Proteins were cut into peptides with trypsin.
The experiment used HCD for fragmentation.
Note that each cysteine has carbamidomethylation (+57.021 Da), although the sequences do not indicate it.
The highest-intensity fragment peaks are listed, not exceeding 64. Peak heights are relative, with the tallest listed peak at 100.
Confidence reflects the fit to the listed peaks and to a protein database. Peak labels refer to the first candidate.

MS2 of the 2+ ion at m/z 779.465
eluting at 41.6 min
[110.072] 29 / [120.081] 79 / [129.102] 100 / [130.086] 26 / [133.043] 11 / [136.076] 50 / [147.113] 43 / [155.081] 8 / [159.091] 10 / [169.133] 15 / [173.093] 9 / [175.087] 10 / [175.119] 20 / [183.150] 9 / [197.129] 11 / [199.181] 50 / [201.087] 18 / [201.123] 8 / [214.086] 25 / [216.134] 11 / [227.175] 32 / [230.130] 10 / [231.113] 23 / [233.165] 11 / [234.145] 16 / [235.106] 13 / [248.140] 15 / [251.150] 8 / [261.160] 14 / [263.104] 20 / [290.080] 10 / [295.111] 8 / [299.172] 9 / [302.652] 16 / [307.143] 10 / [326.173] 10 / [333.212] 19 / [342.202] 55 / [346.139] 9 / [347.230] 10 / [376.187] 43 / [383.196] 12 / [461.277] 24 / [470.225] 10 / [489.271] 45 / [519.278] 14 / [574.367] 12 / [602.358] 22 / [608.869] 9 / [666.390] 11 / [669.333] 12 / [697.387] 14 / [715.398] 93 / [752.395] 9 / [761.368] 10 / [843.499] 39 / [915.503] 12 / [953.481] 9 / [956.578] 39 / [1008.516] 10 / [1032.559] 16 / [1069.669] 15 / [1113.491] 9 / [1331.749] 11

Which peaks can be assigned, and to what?
  120.081 imm F
  129.102 y1-H2O
  130.086 y1-NH3
  147.113 y1
  169.133 int PV-CO
  197.129 int PV
  199.181 a2
  227.175 b2
  233.165 int FL-CO
  235.106 int DF-CO
  261.160 int FL
  263.104 int DF
  333.212 y3
  342.202 b3
  376.187 int LDF
  461.277 a4
  470.225 int PVADS
  489.271 b4
  519.278 y5
  602.358 b5
  608.869 y11 2+
  697.387 y7-H2O
  715.398 y7
  843.499 y8
  956.578 y9
  1069.669 y10
  1331.749 y12

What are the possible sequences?
LLDFLLKPVADSVK [0.98]

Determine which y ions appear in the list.
y1, y3, y5, y7, y8, y9, y10, y11 and y12.

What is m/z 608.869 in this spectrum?
Assignment for m/z 608.869: y11 2+, i.e. the last 11 residues (FLLKPVADSVK), charge 2+.

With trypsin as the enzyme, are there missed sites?
Missed sites: 0.